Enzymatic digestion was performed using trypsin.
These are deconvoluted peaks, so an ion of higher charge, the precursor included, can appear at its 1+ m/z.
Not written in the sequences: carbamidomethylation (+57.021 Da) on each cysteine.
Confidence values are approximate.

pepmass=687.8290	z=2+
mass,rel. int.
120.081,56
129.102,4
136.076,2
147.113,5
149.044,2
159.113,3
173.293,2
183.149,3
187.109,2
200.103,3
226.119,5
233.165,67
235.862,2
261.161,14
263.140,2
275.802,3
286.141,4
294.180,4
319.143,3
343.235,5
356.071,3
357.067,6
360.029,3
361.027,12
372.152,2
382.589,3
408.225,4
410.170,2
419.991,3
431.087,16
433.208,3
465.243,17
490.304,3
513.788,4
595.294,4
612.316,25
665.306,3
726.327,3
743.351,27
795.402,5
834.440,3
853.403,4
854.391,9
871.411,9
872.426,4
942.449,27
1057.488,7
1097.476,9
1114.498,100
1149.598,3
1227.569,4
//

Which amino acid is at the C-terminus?
K = lysine.

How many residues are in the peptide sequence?
Residues: 12.

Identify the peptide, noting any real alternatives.
- FLGDAQMFGNFK | 0.99

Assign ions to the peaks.
120.081 -> immonium F, 129.102 -> y1-H2O, 147.113 -> y1, 200.103 -> int AQ, 233.165 -> a2, 261.161 -> b2, 286.141 -> int LGD, 294.180 -> y2, 372.152 -> int GDAQ, 408.225 -> y3, 433.208 -> b4, 465.243 -> y4, 595.294 -> y5-NH3, 612.316 -> y5, 726.327 -> y6-NH3, 743.351 -> y6, 854.391 -> y7-NH3, 871.411 -> y7, 942.449 -> y8, 1057.488 -> y9, 1097.476 -> y10-NH3, 1114.498 -> y10, 1227.569 -> y11

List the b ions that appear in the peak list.
b2 and b4.

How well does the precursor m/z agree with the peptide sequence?
That is an error of -0.3 ppm, since the calculated m/z is 687.8292.